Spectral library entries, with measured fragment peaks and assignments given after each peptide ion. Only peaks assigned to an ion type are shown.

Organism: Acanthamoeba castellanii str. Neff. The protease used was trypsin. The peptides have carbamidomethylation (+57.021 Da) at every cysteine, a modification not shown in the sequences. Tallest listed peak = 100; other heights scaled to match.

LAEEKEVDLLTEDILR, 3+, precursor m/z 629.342
* 1772.939 | 6 y15
* 1186.656 | 5 y10
* 1140.612 | 1 b10
* 1087.592 | 2 y9
* 1027.531 | 31 b9
* 1009.508 | 2 b9-18
* 972.564 | 6 y8
* 914.446 | 39 b8
* 896.430 | 2 b8-18
* 878.459 | 2 y15-17^2
* 859.488 | 25 y7
* 842.459 | 4 y7-17
* 841.474 | 4 y7-18
* 799.418 | 8 b7
* 746.404 | 100 y6
* 722.405 | 1 y12^2
* 700.351 | 2 b6
* 645.358 | 29 y5
* 623.342 | 2 p-18^3
* 585.326 | 2 y10-17^2
* 516.315 | 24 y4
* 472.242 | 2 internal-KEVD
* 401.289 | 12 y3
* 373.705 | 3 y6^2
* 346.126 | 3 internal-TED
* 288.203 | 4 y2
* 271.177 | 2 y2-17
* 231.098 | 4 internal-TE
* 229.119 | 2 internal-EV
* 227.176 | 2 internal-LL
* 215.139 | 3 internal-LT
* 203.103 | 3 internal-TE-28
* 201.124 | 4 internal-EV-28
* 199.181 | 3 internal-LL-28
* 197.128 | 3 internal-LT-18
* 185.129 | 12 b2
* 175.119 | 12 y1
* 157.134 | 14 a2
* 102.056 | 3 imm. E
Assignment confidence: confident

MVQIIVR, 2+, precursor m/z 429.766
* 727.484 | 21 y6
* 628.414 | 100 y5
* 611.389 | 14 y5-17
* 500.356 | 30 y4
* 387.271 | 18 y3
* 370.246 | 3 y3-17
* 359.175 | 6 b3
* 355.234 | 2 internal-QII
* 274.187 | 6 y2
* 257.161 | 2 y2-17
* 242.150 | 3 internal-QI
* 231.116 | 9 b2
* 228.134 | 4 internal-VQ
* 214.155 | 3 internal-QI-28
* 203.121 | 58 a2
* 175.119 | 16 y1
* 104.053 | 16 imm. M
* 101.071 | 8 imm. Q
Assignment confidence: confident

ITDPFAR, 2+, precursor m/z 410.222
* 706.352 | 24 y6
* 605.305 | 17 y5
* 490.277 | 100 y4
* 473.253 | 5 y4-17
* 393.224 | 3 y3
* 312.155 | 2 b3-18
* 245.642 | 4 y4^2
* 245.128 | 1 internal-PF
* 217.134 | 1 internal-PF-28
* 215.139 | 5 b2
* 197.129 | 2 b2-18
* 187.144 | 14 a2
* 175.119 | 7 y1
* 120.081 | 10 imm. F
Assignment confidence: confident

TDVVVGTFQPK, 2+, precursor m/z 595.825
* 974.570 | 8 y9
* 875.498 | 60 y8
* 776.429 | 100 y7
* 758.412 | 7 y7-18
* 677.361 | 85 y6
* 620.343 | 10 y5
* 519.294 | 7 y4
* 415.219 | 22 b4
* 387.224 | 11 a4
* 355.196 | 12 y3-17
* 354.216 | 8 y3-18
* 316.150 | 90 b3
* 276.135 | 8 internal-FQ
* 244.166 | 40 y2
* 217.082 | 62 b2
* 199.144 | 13 internal-VV
* 189.087 | 10 a2
* 171.149 | 18 internal-VV-28
* 147.113 | 17 y1
* 130.086 | 8 y1-17
* 129.102 | 28 y1-18
* 120.081 | 18 imm. F
* 101.072 | 15 imm. Q
Assignment confidence: confident

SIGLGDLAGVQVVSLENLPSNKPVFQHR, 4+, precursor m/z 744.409
* 2319.260 | 16 y21
* 2248.218 | 30 y20
* 2230.201 | 4 y20-18
* 2191.189 | 7 y19
* 2092.128 | 30 y18
* 2075.112 | 15 y18-17
* 2074.105 | 9 y18-18
* 1964.071 | 42 y17
* 1946.049 | 5 y17-18
* 1865.003 | 74 y16
* 1846.981 | 9 y16-18
* 1765.922 | 100 y15
* 1678.901 | 24 y14
* 1547.799 | 9 y13-18
* 1436.770 | 22 y12
* 1322.732 | 13 y11
* 1209.650 | 91 y10
* 1112.600 | 4 y9
* 1110.615 | 9 b12
* 1011.546 | 14 b11
* 993.538 | 3 b11-18
* 911.518 | 5 y7
* 883.487 | 5 b10
* 865.477 | 5 b10-18
* 783.422 | 52 y6
* 766.408 | 8 b9-18
* 709.387 | 4 b8-18
* 656.363 | 5 b7
* 638.352 | 3 b7-18
* 587.306 | 5 y4
* 543.278 | 3 b6
* 525.268 | 3 b6-18
* 444.209 | 3 internal-SLEN
* 428.250 | 3 b5
* 427.229 | 5 internal-PSNK
* 371.229 | 3 b4
* 357.176 | 5 internal-LEN
* 343.233 | 4 a4
* 343.162 | 4 internal-GLGD
* 312.180 | 3 y2
* 286.139 | 3 internal-LGD
* 285.156 | 3 internal-GVQ
* 258.145 | 12 b3
* 244.093 | 3 internal-EN
* 228.134 | 6 internal-VQ
* 201.123 | 15 b2
* 175.119 | 5 y1
* 173.129 | 38 a2
* 171.113 | 3 internal-IG
* 143.118 | 3 internal-IG-28
* 101.071 | 5 imm. Q
Assignment confidence: confident

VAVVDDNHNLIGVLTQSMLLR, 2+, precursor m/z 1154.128
* 2307.246 | 100 p
* 2208.164 | 2 y20
* 2137.137 | 4 y19
* 2038.074 | 6 y18
* 2020.044 | 2 b19
* 1939.012 | 6 y17
* 1823.975 | 3 y16
* 1708.953 | 4 y15
* 1594.914 | 5 y14
* 1457.851 | 10 y13
* 1346.707 | 4 b13
* 1343.810 | 8 y12
* 1247.643 | 2 b12
* 1230.725 | 12 y11
* 1190.616 | 9 b11
* 1173.597 | 2 b11-17
* 1145.124 | 2 p-18^2
* 1117.640 | 25 y10
* 1077.532 | 8 b10
* 1060.625 | 2 y9
* 1049.540 | 2 a10
* 964.446 | 7 b9
* 961.549 | 9 y8
* 947.422 | 1 b9-17
* 850.402 | 4 b8
* 848.465 | 5 y7
* 822.405 | 3 a8
* 747.419 | 2 y6
* 619.360 | 2 y5
* 270.181 | 3 b3
* 175.119 | 3 y1
* 171.113 | 2 b2
Assignment confidence: confident